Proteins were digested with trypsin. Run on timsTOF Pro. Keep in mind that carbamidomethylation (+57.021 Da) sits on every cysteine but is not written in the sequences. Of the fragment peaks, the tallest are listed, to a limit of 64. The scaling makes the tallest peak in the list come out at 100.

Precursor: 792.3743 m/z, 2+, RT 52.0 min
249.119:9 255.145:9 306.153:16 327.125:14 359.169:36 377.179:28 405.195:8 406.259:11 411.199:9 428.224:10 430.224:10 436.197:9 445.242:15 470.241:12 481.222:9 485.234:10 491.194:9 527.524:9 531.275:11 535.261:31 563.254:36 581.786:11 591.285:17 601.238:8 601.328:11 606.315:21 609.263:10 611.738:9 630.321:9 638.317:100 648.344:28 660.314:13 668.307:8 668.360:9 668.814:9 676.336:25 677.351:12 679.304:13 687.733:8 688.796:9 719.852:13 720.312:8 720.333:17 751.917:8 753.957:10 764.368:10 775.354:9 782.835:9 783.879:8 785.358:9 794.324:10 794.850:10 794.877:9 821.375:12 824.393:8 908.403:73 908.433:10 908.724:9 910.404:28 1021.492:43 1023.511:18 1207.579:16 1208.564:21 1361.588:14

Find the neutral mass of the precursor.
(m/z − 1.00728) × 2 = 1582.734 Da.

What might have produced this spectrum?
FTQWISTEVADMR
Posterior probability: 99%
Competing matches: -

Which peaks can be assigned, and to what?
249.119 = b2; 306.153 = y2; 359.169 = b3-H2O; 377.179 = b3; 411.199 = y7 2+; 428.224 = internal-QWI; 535.261 = a4; 563.254 = b4; 591.285 = y5; 648.344 = a5; 668.307 = y11 2+; 668.814 = y11 2+ 13C; 676.336 = b5; 720.333 = y6; 821.375 = y7; 908.403 = y8; 1021.492 = y9; 1207.579 = y10

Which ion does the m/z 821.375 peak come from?
m/z 821.375 represents y7, namely the last 7 residues (TEVADMR), charge 1+.